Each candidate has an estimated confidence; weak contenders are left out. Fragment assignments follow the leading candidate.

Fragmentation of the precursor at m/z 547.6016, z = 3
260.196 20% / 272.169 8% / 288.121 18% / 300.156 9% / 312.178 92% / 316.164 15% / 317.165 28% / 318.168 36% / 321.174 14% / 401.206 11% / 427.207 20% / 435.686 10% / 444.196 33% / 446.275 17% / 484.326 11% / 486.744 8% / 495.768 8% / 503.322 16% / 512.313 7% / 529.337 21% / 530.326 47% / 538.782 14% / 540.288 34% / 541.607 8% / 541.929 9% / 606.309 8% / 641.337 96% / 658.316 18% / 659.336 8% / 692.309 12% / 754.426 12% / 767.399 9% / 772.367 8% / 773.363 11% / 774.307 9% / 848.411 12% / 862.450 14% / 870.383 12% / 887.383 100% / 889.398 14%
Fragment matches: 312.178 [y2+ +HR]; 427.207 [y3+ +D]; 540.288 [y4+ +L]; 641.337 [y5+ +T]; 321.174 [y5++]; 754.426 [y6+ +I]; 658.316 [b6+]; 772.367 [b7+ +N]; 887.383 [b8+ +D]; 444.196 [b8++]; 435.686 [b8-NH3++]; 541.607 [prec-H2O+++]; 541.929 [prec-NH3+++]
Interpretation: IGRTDDNDITLDHR 0.99
Modifications: none
Chemical formula: C66H109N23O26
Calculated mass: 1639.7914 Da
Error: -5.1 ppm
Measured neutral mass: 1639.783 Da
Order taken from the database: I1-D6, H13-R14

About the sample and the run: Sample organism: Myxococcus xanthus. The sample: material: cells; treatment: biotin 100 µM and cephalexin 35 µg/ml; time: 4 h; medium: 1% CTT liquid medium; extract: streptavidin enrichment of biotinylated proteins, on-bead tryptic digest. Digested with trypsin. Note that the data were acquired on Orbitrap Exploris 480 with HCD fragmentation.